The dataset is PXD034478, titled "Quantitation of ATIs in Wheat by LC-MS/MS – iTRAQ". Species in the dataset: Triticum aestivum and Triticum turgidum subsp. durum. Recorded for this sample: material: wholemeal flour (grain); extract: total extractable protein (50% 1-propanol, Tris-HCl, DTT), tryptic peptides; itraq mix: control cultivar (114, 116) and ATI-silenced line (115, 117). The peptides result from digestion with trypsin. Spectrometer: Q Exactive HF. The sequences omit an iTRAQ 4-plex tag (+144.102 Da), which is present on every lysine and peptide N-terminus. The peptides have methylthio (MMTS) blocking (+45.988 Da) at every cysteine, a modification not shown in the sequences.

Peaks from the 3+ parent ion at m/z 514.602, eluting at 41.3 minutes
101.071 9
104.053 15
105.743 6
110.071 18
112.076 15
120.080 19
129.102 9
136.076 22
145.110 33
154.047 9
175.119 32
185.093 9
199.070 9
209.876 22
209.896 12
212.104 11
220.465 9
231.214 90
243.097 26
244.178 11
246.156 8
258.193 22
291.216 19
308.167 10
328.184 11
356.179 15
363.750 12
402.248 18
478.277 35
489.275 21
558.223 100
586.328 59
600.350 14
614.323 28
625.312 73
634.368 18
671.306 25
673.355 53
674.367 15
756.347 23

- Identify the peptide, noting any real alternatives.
  LYGM(ox)MLSPNVTR
Est. probability: 98%

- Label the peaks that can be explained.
  * 104.053 = Imm-M
* 136.076 = Imm-Y
* 145.110 = whole tag
* 175.119 = y1
* 258.193 = b1
* 328.184 = y6-H2O++
* 478.277 = b3
* 489.275 = y4
* 586.328 = y5
* 625.312 = b4
* 673.355 = y6
* 756.347 = b5

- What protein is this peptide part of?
  glutathione transferase (TRITD_3Bv1G247010, A0A9R1S8M3, Triticum turgidum), residues 6 to 17 (other genes whose proteins hold it: 1).

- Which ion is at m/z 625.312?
  m/z 625.312 corresponds to b4, i.e. the first 4 residues (LYGM), charge 1+.

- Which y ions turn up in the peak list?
  y1, y4, y5 and y6.

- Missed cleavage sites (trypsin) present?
  None present.